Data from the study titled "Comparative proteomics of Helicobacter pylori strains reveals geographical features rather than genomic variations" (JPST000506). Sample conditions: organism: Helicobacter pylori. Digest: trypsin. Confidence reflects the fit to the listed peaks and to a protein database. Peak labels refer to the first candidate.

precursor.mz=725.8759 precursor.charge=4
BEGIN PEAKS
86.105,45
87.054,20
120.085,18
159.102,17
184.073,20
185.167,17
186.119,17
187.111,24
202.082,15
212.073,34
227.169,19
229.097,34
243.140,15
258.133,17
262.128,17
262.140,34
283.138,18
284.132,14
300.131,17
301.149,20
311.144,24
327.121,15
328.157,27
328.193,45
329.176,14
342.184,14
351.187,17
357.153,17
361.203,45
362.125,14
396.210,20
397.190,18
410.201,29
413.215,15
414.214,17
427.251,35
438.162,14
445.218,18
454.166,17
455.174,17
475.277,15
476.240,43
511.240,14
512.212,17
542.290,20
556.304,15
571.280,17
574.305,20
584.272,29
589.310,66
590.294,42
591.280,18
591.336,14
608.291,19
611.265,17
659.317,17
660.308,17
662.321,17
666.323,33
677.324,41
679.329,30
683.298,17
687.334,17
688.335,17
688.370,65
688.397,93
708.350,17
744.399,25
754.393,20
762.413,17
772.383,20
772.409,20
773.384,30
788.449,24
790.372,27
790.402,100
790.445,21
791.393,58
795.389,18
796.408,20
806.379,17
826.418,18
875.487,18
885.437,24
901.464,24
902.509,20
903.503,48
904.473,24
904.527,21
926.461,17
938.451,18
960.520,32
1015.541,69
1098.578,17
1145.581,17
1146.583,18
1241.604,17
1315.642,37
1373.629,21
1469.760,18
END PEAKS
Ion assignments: 262.140 -> y2 +DK; 361.203 -> y3 +V; 476.240 -> y4 +D; 589.310 -> y5 +L; 688.397 -> y6 +V; 1015.541 -> y9 +NNV; 328.193 -> b3 +KAQ; 590.294 -> b5 +FD; 677.324 -> b6 +S; 790.402 -> b7 +L; 903.503 -> b8 +I; 960.520 -> b9 +G; 1145.581 -> b11 +NA; 687.334 -> b13^2 +NN; 659.317 -> b6-18; 660.308 -> b6-17; 772.409 -> b7-18; 773.384 -> b7-17; 1241.604 -> b12-18; 1469.760 -> b14-17; 885.437 -> b17-17^2; 1098.578 -> b21-17^2; 762.413 -> a7; 283.138 -> VSN-18 internal; 300.131 -> NAN internal; 301.149 -> VSN internal; 357.153 -> GNAN internal; 413.215 -> ANNL internal; 427.251 -> VVLD internal; 87.054 -> immonium N; 1146.583 -> b11 iso1
Peptide candidates: {"KAQFDSLIGNANNLVSNVNNVVLDVDK": "99%"}
Mods: none
Molecular formula: C125H206N36O43
Theoretical neutral mass: 2899.5039 Da
Error: -10.1 ppm
Matched intensity: 41%
Bonds covered: 14 of 26
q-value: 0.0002
Species: Helicobacter pylori
Order taken from the database: K1-Q3, F4-D5, N10-A11, L14-V18, N19-V21, D26-K27